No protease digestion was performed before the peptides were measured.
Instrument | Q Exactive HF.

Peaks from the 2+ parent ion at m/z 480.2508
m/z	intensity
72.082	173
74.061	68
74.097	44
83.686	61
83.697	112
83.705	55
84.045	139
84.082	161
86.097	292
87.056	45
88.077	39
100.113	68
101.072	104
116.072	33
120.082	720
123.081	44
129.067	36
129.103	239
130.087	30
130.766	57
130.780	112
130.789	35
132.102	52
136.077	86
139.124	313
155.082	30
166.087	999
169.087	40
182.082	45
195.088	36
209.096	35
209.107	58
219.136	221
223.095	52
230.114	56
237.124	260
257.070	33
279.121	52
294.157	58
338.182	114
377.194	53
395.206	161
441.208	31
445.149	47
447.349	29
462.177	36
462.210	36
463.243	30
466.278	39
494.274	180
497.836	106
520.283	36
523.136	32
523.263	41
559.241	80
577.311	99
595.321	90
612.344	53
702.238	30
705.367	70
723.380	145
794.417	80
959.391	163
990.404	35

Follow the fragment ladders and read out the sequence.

Converting the precursor at m/z 480.2508 (2+) to neutral mass gives 958.487 Da.

The b series goes from the N-terminus, and its starting value is a proton (1.007):
b 338.182: +337.175 = a gap that this step does not resolve
b 395.206: +57.024 = G
b 494.274: +99.068 = V
b 595.321: +101.047 = T
b 723.380: +128.059 = Q
b 794.417: +71.037 = A
Delta (MH+ - H2O - last b): 147.07 = F

Partial sequence: [gap 337.175]GVTQAF.

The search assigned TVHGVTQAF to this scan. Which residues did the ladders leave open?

Gap 337.175 -> TVH (337.175)
The peptide's calculated mass is 958.487 Da.

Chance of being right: 99%
Identified fragments: 166.087 is y1; 237.124 is y2; 338.182 is b3; 395.206 is b4; 494.274 is b5; 595.321 is b6; 723.380 is b7; 794.417 is b8; 377.194 is b4-H2O; 577.311 is b6-H2O; 705.367 is b7-H2O; 74.061 is a1; 466.278 is a5; 195.088 is int HG; 230.114 is int TQ; 294.157 is int VHG; 72.082 is Imm-V; 84.045 is Imm-Q-NH3; 101.072 is Imm-Q; 120.082 is Imm-F